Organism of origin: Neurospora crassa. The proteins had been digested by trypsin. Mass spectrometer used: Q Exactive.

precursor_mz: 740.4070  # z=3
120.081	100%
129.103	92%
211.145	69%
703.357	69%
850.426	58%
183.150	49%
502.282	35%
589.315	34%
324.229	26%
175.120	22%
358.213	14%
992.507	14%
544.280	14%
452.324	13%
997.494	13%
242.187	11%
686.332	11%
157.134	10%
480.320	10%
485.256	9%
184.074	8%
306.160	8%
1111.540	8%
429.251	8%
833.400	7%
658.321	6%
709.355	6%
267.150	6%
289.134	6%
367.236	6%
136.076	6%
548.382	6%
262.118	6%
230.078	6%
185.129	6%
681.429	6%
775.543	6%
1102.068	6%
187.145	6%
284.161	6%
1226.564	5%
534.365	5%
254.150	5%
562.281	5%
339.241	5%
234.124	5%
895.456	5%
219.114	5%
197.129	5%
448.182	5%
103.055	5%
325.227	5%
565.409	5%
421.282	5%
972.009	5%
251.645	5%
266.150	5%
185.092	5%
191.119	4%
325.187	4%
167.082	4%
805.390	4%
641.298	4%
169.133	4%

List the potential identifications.
LKPLLPLFADNFFNSPVMR
Assignment confidence: high, 98%

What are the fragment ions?
ion	m/z
imm. F	120.081
int. SP-H2O	167.082
int. PV-CO	169.133
y1	175.120
int. PL-CO	183.150
int. SP	185.092
int. FA-CO	191.119
int. PV	197.129
int. PL	211.145
int. FA	219.114
int. DN	230.078
int. NF-CO	234.124
b2	242.187
y4++	251.645
int. NF	262.118
int. SPV-H2O	266.150
int. SPV	284.161
y2-NH3	289.134
y2	306.160
int. PLL	324.229
b3	339.241
int. PLF	358.213
int. PLLP	421.282
int. PLFA	429.251
int. FADN	448.182
b4	452.324
y4-NH3	485.256
y4	502.282
int. PLLPL	534.365
int. PLFAD	544.280
b5-NH3	548.382
b5	565.409
y5	589.315
int. PLFADN	658.321
y6-NH3	686.332
y6	703.357
b7	775.543
y7-NH3	833.400
y7	850.426
y8	997.494
y9	1111.540
y10	1226.564